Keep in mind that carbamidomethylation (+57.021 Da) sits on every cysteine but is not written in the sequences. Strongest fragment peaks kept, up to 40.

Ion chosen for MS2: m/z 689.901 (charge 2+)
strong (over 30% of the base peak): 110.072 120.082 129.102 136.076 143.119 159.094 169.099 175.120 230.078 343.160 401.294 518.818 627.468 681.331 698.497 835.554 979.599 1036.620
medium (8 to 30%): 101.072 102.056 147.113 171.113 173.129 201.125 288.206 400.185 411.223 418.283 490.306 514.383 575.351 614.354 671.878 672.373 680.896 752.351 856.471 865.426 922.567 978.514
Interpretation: (+27.99)-SGGLGGSHALLLLR [fairly high]
Modified residues: formylation on the N-terminus; Chemical formula: C60H103N19O18; Explained intensity: 61%; Cleavages seen: 11 of 13; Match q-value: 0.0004
Marked peaks: 1036.620 [y10], 175.120 [y1], 230.078 [b3], 518.818 [y10 2+], 698.497 [y6], 979.599 [y9], 110.072 [H immonium], 627.468 [y5], 143.119 [internal GL-CO], 835.554 [y7], 401.294 [y3], 343.160 [b4], 680.896 [prec-H2O 2+], 418.283 [y7 2+], 575.351 [y11 2+], 288.206 [y2], 922.567 [y8], 171.113 [internal GL], 978.514 [b11], 865.426 [b10], 400.185 [b5], 490.306 [y9 2+]

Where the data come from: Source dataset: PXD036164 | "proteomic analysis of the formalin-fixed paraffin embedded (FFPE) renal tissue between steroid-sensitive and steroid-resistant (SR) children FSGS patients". The sample is from Homo sapiens. Digestion of the proteins employed trypsin. MS/MS on Q Exactive HF, fragmentation by HCD.